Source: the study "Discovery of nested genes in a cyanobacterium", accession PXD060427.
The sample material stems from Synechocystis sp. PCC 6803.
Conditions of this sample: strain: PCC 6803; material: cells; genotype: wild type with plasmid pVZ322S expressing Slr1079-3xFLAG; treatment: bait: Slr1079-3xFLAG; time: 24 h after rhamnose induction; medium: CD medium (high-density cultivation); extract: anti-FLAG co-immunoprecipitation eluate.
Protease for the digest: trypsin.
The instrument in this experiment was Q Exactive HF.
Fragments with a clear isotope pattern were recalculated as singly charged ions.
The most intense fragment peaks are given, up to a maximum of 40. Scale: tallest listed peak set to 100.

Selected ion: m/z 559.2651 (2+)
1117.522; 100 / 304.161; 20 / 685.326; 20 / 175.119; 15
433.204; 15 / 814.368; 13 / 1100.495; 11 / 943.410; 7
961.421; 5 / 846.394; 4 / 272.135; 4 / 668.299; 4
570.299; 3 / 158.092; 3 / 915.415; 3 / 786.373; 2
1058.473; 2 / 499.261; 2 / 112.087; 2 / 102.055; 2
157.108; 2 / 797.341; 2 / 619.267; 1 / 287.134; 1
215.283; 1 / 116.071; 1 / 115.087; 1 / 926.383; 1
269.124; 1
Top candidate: RDNLADEER
Match confidence: 0.99
Lower-ranked matches: none close
PTMs: none
Molecular formula: C43H72N16O19
Calculated mass: 1116.5160 Da
Precursor mass error: -0.3 ppm
Matched intensity: 93%
Organism: Synechocystis sp.
Measured neutral mass: 1116.516 Da
What each peak is: 102.055 = immonium E, 112.087 = immonium R-NH3, 157.108 = y1-H2O, 158.092 = y1-NH3, 175.119 = y1, 272.135 = b2, 287.134 = y2-NH3, 304.161 = y2, 433.204 = y3, 499.261 = b4, 570.299 = b5, 619.267 = y5, 668.299 = b6-NH3, 685.326 = b6, 786.373 = a7, 797.341 = b7-NH3, 814.368 = b7, 846.394 = y7, 915.415 = a8, 926.383 = b8-NH3, 943.410 = b8, 961.421 = y8, 1117.522 = parent